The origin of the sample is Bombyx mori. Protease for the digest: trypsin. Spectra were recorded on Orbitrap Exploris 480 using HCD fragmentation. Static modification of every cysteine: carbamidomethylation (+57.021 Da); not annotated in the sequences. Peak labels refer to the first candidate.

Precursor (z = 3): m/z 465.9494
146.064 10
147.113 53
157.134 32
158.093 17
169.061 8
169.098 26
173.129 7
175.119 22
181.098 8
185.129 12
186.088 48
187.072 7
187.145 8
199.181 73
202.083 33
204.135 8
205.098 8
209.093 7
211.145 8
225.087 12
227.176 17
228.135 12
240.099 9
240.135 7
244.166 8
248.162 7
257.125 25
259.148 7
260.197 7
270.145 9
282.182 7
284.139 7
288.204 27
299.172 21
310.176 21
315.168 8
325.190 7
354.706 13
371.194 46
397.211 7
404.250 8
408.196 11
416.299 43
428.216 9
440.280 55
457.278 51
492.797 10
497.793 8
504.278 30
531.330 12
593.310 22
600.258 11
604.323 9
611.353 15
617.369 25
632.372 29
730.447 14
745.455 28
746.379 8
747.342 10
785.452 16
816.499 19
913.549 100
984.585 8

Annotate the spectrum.
* 147.113 = y1
* 199.181 = a2
* 227.176 = b2
* 240.135 = int(AAP)
* 257.125 = int(NAA)
* 282.182 = int(PAL)
* 299.172 = int(LNA)
* 416.299 = y3
* 457.278 = y8++
* 492.797 = y9++
* 531.330 = y4
* 632.372 = y5
* 745.455 = y6
* 816.499 = y7
* 913.549 = y8
* 984.585 = y9

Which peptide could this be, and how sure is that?
1) LLNAAPALTDIRK 99%